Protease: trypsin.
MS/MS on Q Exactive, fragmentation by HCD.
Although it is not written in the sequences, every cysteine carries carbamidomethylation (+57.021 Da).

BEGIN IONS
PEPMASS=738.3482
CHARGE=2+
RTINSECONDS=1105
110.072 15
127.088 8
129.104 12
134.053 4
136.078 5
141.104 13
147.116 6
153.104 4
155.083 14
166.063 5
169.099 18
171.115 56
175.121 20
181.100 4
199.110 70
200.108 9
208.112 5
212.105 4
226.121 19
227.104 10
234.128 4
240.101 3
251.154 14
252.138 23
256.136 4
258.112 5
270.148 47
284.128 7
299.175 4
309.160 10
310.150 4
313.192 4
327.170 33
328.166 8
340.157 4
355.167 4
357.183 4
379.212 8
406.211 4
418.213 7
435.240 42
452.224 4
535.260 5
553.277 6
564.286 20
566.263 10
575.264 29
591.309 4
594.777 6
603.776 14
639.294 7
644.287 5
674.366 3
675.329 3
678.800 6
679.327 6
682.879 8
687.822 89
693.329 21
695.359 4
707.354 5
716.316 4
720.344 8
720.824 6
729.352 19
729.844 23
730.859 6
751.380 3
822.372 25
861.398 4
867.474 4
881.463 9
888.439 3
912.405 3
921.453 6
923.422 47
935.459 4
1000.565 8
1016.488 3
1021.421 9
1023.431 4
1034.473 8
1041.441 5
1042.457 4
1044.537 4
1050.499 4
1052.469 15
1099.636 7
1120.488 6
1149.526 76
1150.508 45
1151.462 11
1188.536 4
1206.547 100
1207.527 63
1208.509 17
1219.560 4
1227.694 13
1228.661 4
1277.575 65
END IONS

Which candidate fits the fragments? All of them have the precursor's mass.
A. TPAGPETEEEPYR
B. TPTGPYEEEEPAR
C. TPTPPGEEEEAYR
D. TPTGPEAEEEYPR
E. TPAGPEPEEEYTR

Option: A; peptide: TPAGPETEEEPYR. b and y ions that find a matching peak: 19 for A, 6 for B, 5 for C, 12 for D and 13 for E.

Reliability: near certain, 99%
Identified fragments:
175.121  y1
435.240  y3
564.286  y4
693.329  y5
822.372  y6
923.422  y7
1052.469  y8
1149.526  y9
575.264  y9(2+)
1206.547  y10
603.776  y10(2+)
1277.575  y11
639.294  y11(2+)
687.822  y12(2+)
199.110  b2
270.148  b3
327.170  b4
912.405  b9
1041.441  b10
418.213  y3-NH3
566.263  y9-H2O(2+)
1188.536  y10-H2O
181.100  b2-H2O
252.138  b3-H2O
309.160  b4-H2O
406.211  b5-H2O
535.260  b6-H2O
1023.431  b10-H2O
1120.488  b11-H2O
171.115  a2
299.175  a4
127.088  int. GP-CO
141.104  int. PA-CO
155.083  int. GP
169.099  int. PA
226.121  int. PAG
227.104  int. PE
284.128  int. GPE
355.167  int. AGPE
136.078  Y immonium